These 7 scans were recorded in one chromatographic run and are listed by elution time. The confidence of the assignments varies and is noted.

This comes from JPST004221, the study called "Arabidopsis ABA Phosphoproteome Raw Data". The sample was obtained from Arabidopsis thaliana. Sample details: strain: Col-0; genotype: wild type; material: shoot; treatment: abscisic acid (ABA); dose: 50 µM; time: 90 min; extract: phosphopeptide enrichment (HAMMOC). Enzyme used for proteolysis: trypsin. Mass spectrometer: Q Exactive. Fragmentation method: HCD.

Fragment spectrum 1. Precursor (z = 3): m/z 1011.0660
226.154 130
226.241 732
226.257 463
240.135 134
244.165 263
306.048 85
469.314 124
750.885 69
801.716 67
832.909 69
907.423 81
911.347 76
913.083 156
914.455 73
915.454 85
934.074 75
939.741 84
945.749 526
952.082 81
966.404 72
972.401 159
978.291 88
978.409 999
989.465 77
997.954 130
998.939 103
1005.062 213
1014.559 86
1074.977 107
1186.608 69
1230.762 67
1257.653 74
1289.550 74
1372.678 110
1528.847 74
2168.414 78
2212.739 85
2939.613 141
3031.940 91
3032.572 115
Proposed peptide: KES(ph)GS(ph)TDGDS(ph)PTEKDAGDSNSGLSPKPK
Assignment confidence: 0.20
Alternative assignments: KESGS(ph)T(ph)DGDS(ph)PTEKDAGDSNSGLSPKPK, 0.15; KES(ph)GST(ph)DGDS(ph)PTEKDAGDSNSGLSPKPK, 0.10
Annotation (first sequence):
* 226.154 = y2-H2O
* 240.135 = b2-H2O
* 244.165 = y2
* 469.314 = y4
* 750.885 = y15^2
* 914.455 = y18^2
* 978.409 = precursor-H3PO4^3
* 997.954 = y19^2
* 1005.062 = precursor-H2O^3
* 1014.559 = y10
* 1074.977 = y21-H2O^2
* 1186.608 = y12
* 1257.653 = y13
* 1372.678 = y14

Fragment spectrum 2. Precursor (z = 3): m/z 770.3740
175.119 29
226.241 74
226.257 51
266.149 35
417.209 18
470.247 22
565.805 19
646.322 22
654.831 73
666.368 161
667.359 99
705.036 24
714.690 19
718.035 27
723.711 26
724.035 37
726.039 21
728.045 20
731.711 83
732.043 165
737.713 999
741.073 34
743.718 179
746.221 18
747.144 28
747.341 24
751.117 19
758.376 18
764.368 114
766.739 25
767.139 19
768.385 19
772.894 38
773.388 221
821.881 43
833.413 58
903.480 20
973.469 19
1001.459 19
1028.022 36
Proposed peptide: RPAGGLN(deam)GFGSHRPAS(ph)PVTHGR
Assignment confidence: 0.85
Modifications: deamidation on N7 and phosphorylation on S16 | Formula: C95H150N35O31P
Annotation:
* 175.119 = y1
* 470.247 = y4
* 646.322 = b13-NH3^2
* 654.831 = b13^2
* 666.368 = y6
* 667.359 = b7
* 737.713 = precursor-H3PO4^3
* 764.368 = precursor-H2O^3
* 772.894 = y15-H3PO4^2
* 773.388 = b16-H3PO4^2
* 821.881 = y15^2
* 903.480 = y9-H3PO4
* 1001.459 = y9
* 1028.022 = y21-H3PO4^2

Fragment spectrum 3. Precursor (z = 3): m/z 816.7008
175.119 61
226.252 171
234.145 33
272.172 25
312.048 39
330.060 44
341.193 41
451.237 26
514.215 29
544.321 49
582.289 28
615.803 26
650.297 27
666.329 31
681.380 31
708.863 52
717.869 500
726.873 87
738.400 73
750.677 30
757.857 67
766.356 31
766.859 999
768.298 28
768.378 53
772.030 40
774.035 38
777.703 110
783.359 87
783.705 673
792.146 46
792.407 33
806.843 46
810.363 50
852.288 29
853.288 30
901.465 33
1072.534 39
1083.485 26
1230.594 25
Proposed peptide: TSS(ph)RTETLC(cam)TGTGNYGHGNVVR picked at isotope +1
Assignment confidence: 0.25
Alternative assignments: TS(ph)SRTETLC(cam)TGTGNYGHGNVVR picked at isotope +1, 0.20; T(ph)SSRTETLC(cam)TGTGNYGHGNVVR picked at isotope +1, 0.15; TSSRTET(ph)LC(cam)TGTGNYGHGNVVR picked at isotope +1, 0.15
Annotation (first sequence):
* 175.119 = y1
* 341.193 = y6^2
* 451.237 = y8^2
* 544.321 = y5
* 615.803 = y12^2
* 666.329 = y13^2
* 681.380 = y6
* 738.400 = y7
* 783.705 = precursor-H3PO4^3
* 810.363 = precursor-H2O^3
* 901.465 = y8
* 1072.534 = y10
* 1230.594 = y12

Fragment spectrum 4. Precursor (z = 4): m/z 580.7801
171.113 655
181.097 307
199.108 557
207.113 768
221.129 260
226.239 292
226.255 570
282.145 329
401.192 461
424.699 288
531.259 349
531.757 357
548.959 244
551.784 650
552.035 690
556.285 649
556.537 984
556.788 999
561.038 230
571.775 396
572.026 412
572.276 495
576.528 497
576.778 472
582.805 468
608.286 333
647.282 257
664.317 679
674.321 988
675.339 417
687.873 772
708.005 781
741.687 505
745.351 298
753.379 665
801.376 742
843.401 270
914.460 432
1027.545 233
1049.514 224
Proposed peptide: PTTPTHGSS(ph)PIHLLHNFNNR
Assignment confidence: 0.70
Alternative assignments: PTTPTHGS(ph)SPIHLLHNFNNR, 0.20; PTT(ph)PTHGSSPIHLLHNFNNR, 0.10
Annotation (first sequence):
* 171.113 = a2
* 181.097 = b2-H2O
* 199.108 = b2
* 282.145 = b3-H2O
* 401.192 = y6^2
* 424.699 = b9-H3PO4^2
* 531.259 = y18^4
* 556.285 = precursor-H3PO4^4
* 556.537 = precursor-H3PO4^4 13C
* 556.788 = precursor-H3PO4^4 13C2
* 576.528 = precursor-NH3^4
* 576.778 = precursor-NH3^4 13C
* 582.805 = y9^2
* 608.286 = y15^3
* 647.282 = b12^2
* 664.317 = y5
* 674.321 = y17^3
* 687.873 = y11^2
* 708.005 = y18^3
* 741.687 = y19^3
* 801.376 = y6
* 843.401 = y14^2
* 914.460 = y7
* 1027.545 = y8

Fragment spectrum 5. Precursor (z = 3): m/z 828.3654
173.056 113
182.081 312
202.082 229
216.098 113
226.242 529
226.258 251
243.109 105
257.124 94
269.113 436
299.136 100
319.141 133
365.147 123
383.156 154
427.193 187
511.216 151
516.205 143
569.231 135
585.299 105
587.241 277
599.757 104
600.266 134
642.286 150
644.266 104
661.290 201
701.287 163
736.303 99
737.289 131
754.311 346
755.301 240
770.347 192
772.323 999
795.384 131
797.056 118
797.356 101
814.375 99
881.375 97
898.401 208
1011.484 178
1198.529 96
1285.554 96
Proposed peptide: DGAGSQAGQPSNQSQQQLW(kyn)QNSY
Assignment confidence: 0.90
Modifications: oxidation to kynurenine on W19 | Formula: C101H151N33O41 | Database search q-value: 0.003
Annotation:
* 173.056 = b2
* 182.081 = y1
* 202.082 = internal SN
* 216.098 = a3
* 243.109 = internal NQ
* 257.124 = internal QQ
* 269.113 = y2
* 299.136 = internal PSN
* 319.141 = internal W(kyn)Q
* 365.147 = y3-H2O
* 383.156 = y3
* 427.193 = internal QPSN
* 511.216 = y4
* 516.205 = b6
* 569.231 = b7-H2O
* 587.241 = b7
* 642.286 = internal PSNQSQ
* 644.266 = b8
* 701.287 = y5
* 754.311 = b9-H2O
* 755.301 = b9-NH3
* 772.323 = b9
* 797.356 = y6-NH3
* 814.375 = y6
* 1285.554 = b14

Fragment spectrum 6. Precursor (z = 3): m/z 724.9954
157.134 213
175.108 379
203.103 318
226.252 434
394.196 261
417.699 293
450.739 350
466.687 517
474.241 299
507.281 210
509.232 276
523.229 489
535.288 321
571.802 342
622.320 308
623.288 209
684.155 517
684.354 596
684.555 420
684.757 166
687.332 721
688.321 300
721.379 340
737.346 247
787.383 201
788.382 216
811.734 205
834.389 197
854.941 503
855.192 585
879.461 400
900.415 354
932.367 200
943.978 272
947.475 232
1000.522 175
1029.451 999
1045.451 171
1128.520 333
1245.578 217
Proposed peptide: PGHVYS(ph)PNLVEYDSPYQK
Assignment confidence: 0.90
Modifications: phosphorylation on S6 | Formula: C96H138N23O33P | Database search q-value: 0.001
Annotation:
* 417.699 = b8-H3PO4^2
* 466.687 = b8^2
* 474.241 = b9-H3PO4^2
* 523.229 = b9^2
* 535.288 = y4
* 622.320 = y5
* 623.288 = b6-H3PO4
* 737.346 = y6
* 834.389 = b8-H3PO4
* 900.415 = y7
* 932.367 = b8
* 947.475 = b9-H3PO4
* 1029.451 = y8
* 1045.451 = b9
* 1128.520 = y9

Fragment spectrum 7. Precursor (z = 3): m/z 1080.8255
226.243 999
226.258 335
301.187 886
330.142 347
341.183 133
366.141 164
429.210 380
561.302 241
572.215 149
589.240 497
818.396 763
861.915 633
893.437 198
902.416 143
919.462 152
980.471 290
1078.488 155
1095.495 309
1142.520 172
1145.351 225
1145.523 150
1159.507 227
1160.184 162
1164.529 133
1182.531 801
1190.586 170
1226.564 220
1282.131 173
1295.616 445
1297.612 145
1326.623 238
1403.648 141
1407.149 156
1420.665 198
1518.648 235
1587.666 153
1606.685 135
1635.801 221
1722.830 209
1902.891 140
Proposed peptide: SNQVC(cam)PGSPGGGNLIS(ph)PGSVISN(deam)SGTSSPYPGK
Assignment confidence: 0.90
Modifications: carbamidomethylation on C5, phosphorylation on S16 and deamidation on N23 | Formula: C132H211N38O53PS
Annotation:
* 301.187 = y3
* 330.142 = b3
* 341.183 = internal PGSV
* 429.210 = b4
* 561.302 = y5
* 572.215 = b5-NH3
* 589.240 = b5
* 818.396 = y17^2
* 893.437 = y9
* 980.471 = y10
* 1078.488 = y11-NH3
* 1095.495 = y11
* 1164.529 = y12-H2O
* 1182.531 = y12
* 1295.616 = y13
* 1326.623 = y28^2
* 1420.665 = b15-H2O
* 1587.666 = b16-H2O
* 1635.801 = y17